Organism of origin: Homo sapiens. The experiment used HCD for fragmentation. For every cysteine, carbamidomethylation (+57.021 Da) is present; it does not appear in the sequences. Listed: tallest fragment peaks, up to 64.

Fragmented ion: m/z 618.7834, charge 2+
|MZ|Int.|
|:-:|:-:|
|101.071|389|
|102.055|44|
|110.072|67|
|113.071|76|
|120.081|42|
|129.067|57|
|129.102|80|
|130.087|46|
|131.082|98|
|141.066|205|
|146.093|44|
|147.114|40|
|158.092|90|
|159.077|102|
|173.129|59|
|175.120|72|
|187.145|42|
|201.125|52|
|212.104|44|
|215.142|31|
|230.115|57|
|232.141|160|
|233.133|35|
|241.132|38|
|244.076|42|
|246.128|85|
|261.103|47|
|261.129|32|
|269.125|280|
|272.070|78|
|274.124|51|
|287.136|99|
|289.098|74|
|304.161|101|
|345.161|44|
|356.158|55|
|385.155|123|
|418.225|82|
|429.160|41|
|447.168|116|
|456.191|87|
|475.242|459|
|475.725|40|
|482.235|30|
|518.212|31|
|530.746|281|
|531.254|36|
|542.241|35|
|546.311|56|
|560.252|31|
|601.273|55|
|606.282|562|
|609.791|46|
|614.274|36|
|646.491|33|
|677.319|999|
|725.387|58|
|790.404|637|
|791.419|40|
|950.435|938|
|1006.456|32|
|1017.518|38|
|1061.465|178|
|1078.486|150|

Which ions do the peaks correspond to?
175.120 → y1 +R
232.141 → y2 +G
418.225 → y3 +W
475.242 → y4 +G
606.282 → y5 +M
677.319 → y6 +A
790.404 → y7 +L
950.435 → y8 +C
475.725 → y8(2+)
1078.486 → y9 +Q
159.077 → b2 +GT
287.136 → b3 +Q
447.168 → b4 +C
560.252 → b5 +L
158.092 → y1-17
1061.465 → y9-17
141.066 → b2-18
269.125 → b3-18
429.160 → b4-18
542.241 → b5-18
131.082 → a2
212.104 → internal TQ-18
230.115 → internal TQ
246.128 → internal CL-28
261.103 → internal QC-28
274.124 → internal CL
289.098 → internal QC
345.161 → internal CLA
101.071 → imm. Q

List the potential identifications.
* GTQCLAMGWGR (99%)

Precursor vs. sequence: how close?
Theoretical m/z 618.7843; mass error -1.4 ppm.

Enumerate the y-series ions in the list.
y1, y2, y3, y4, y5, y6, y7, y8 and y9.

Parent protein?
Myeloblastin (PRTN3, P24158), residues 149 to 159.